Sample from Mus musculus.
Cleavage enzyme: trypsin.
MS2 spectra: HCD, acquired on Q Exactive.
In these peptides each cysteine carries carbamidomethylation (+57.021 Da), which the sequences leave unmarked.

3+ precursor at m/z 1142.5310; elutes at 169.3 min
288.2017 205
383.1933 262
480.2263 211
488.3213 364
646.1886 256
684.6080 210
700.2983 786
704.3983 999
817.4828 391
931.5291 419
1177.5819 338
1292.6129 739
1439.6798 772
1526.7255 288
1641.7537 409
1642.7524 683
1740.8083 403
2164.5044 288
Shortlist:
* GMEPEGVIESNWNEIVDSFDDMNLSESLLR (90%)
Theoretical neutral mass: 3424.5439 Da | Mass error: +8.0 ppm | Backbone bonds with an ion: 12 of 29 | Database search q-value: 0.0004 | Protein match: Eukaryotic initiation factor 4A-I (Eif4a1, P60843) | Location: 16-45 | Measured neutral mass: 3424.571 Da | Termini: one end was not made by the enzyme | Residues the ladder does not order: G1-V7, I8-I15, D21-M22, S25-E26, S27-L28, L29-R30
Matched peaks: y2+ at 288.2017; internal PEGV at 383.1933; y4+ at 488.3213; b7+ at 700.2983; y6+ at 704.3983; y7+ at 817.4828; y8+ at 931.5291; y10+ at 1177.5819; y11+ at 1292.6129; y12+ at 1439.6798; y13+ at 1526.7255; y14+ at 1641.7537; y14+ M+1 at 1642.7524; y15+ at 1740.8083